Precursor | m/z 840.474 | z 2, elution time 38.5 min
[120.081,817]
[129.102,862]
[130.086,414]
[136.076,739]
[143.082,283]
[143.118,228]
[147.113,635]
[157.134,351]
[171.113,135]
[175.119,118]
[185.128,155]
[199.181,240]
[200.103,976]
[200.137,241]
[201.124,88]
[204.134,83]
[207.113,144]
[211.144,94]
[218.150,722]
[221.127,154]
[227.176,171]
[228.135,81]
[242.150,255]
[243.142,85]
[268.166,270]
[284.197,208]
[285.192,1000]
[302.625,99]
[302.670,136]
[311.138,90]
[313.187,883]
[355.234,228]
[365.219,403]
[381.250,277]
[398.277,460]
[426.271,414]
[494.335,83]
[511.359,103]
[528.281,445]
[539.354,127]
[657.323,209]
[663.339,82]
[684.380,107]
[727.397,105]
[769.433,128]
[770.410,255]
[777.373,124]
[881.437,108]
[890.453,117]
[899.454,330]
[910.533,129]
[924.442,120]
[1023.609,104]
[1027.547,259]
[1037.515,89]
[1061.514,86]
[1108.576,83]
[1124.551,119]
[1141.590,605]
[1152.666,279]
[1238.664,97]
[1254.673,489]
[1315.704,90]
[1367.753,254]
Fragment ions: 120.081 (F immonium), 129.102 (y1-H2O), 130.086 (y1-NH3), 136.076 (Y immonium), 143.082 (b2), 143.118 (internal-GL-CO), 147.113 (y1), 171.113 (internal-GL), 199.181 (internal-LL-CO), 200.103 (b3), 200.137 (y2-H2O), 201.124 (y2-NH3), 218.150 (y2), 227.176 (internal-LL), 228.135 (internal-LN), 242.150 (internal-AGL), 284.197 (internal-GLL), 285.192 (a4), 311.138 (internal-YF), 313.187 (b4), 355.234 (internal-AGLL), 365.219 (y3), 398.277 (a5), 426.271 (b5), 511.359 (a6), 528.281 (y4), 539.354 (b6), 657.323 (y5), 684.380 (y11 2+), 769.433 (y13 2+), 770.410 (y6), 881.437 (y7-H2O), 899.454 (y7), 910.533 (b9), 1023.609 (b10), 1027.547 (y8), 1124.551 (y9-NH3), 1141.590 (y9), 1152.666 (b11), 1254.673 (y10), 1367.753 (y11)
Best hit: AAGLLLNKELEYFAK
Estimated confidence: 99%
Next best: none
Chemical formula: C79H126N18O22 | Bonds covered: 13 of 14 | Protein's organism: Echinococcus multilocularis | Measured neutral mass: 1678.933 Da | Order not shown by the fragments: none

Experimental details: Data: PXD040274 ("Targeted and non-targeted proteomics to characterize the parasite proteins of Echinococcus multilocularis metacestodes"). The sample originates from Echinococcus multilocularis. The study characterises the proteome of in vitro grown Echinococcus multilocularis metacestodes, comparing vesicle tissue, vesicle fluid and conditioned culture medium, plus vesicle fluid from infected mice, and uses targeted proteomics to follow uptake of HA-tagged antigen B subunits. Experimental condition: material: metacestode vesicle tissue; method: nanoLC C18, Q Exactive, data-dependent label-free. For digestion, trypsin was used. The experiment used HCD for fragmentation.